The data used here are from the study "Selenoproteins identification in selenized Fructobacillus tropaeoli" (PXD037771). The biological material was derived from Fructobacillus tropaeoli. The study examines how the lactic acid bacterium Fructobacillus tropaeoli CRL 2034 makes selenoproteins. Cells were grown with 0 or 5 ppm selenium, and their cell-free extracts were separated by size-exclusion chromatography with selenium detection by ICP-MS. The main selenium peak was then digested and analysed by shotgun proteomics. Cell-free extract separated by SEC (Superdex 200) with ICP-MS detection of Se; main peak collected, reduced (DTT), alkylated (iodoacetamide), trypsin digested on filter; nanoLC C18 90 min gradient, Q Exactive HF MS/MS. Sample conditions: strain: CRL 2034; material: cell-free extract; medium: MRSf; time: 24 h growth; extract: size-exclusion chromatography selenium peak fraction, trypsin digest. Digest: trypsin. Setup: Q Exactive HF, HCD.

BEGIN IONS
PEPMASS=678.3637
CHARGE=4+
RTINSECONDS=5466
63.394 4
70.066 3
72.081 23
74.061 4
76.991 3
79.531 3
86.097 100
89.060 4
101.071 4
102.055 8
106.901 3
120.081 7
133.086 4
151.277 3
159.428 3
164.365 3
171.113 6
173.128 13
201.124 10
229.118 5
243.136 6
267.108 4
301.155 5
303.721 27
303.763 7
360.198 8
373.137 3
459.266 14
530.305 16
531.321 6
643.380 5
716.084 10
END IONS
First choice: VAVNDELGALEDSLTQALDLLAVQGR, 0.60
Observed mass: 2709.426 Da
Fragment assignments:
86.097	imm L/I
72.081	imm V
530.305	y5
459.266	y4
173.128	int SL-CO
201.124	int SL
360.198	y3
102.055	imm E
171.113	b2
229.118	int LD
74.061	imm T
101.071	imm Q